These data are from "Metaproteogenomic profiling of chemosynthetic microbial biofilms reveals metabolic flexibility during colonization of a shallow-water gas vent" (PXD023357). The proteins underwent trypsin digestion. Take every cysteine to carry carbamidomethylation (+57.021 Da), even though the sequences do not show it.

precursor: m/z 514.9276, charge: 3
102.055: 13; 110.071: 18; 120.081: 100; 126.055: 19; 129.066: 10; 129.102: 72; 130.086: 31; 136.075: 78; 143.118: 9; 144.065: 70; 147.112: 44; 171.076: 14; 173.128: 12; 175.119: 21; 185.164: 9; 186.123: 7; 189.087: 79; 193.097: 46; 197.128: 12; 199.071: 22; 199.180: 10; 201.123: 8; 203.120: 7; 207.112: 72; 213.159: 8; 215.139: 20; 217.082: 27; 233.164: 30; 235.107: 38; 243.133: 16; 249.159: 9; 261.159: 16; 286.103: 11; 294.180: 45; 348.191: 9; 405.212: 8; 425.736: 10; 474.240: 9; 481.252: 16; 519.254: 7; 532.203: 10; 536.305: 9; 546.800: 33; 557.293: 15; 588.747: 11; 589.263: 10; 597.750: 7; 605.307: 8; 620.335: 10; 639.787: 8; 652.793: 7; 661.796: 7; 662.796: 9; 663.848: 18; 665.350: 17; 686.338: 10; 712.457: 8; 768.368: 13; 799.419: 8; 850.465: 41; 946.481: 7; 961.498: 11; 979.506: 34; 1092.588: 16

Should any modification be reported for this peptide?
No modification to report.

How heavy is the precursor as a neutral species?
That works out to 1541.761 Da: (m/z − 1.00728) × 3.

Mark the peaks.
immonium E: 102.055
immonium F: 120.081
y1-H2O: 129.102
y1-NH3: 130.086
immonium Y: 136.075
y1: 147.112
internal GK: 186.123
a2: 189.087
b2-H2O: 199.071
internal AY-CO: 207.112
internal LE-CO: 215.139
b2: 217.082
internal AY: 235.107
internal LE: 243.133
y2: 294.180
internal AYL: 348.191
y3-H2O: 405.212
y7^2: 425.736
y8-H2O^2: 481.252
y4: 536.305
y9^2: 546.800
y11^2: 663.848
y5: 665.350
y7: 850.465
y8-H2O: 961.498
y8: 979.506
y9: 1092.588

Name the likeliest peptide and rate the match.
DTAYLEGKELEFK
Estimated probability: 99%

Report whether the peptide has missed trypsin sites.
The enzyme failed to cut after K8, giving a count of 1.